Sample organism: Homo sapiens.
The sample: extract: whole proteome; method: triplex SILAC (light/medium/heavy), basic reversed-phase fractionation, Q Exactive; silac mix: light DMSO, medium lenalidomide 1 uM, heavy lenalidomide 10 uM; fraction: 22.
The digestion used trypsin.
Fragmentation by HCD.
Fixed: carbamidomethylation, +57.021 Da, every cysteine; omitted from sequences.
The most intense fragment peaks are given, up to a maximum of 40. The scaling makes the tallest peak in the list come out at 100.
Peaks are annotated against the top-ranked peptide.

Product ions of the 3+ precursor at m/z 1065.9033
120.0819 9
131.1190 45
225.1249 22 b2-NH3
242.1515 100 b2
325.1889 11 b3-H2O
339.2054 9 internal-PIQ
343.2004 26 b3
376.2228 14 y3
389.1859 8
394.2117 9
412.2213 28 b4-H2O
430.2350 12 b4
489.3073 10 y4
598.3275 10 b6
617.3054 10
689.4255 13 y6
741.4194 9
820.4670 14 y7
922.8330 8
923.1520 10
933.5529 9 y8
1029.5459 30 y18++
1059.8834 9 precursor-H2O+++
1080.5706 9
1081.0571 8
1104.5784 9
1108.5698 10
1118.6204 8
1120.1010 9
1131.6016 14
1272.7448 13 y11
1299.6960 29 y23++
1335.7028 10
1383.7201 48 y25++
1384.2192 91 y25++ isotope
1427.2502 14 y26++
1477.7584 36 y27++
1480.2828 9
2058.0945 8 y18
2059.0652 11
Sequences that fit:
  LQTSPAPIQTTPPKDTCSPELLMSLIQTK (0.90)
PTMs: only the fixed ones
Chemical formula: C139H235N35O46S2
Mass error: +9.8 ppm
Intensity explained: 73%
Backbone bonds with an ion: 11 of 28
From protein: Endoglin (ENG, P17813)
Location: 334-362
Species: Homo sapiens
Order not fixed by the main ion series: L1-Q2, P5-A6, P7-T11, P12-S18, P19-L21, S24-L25, Q27-K29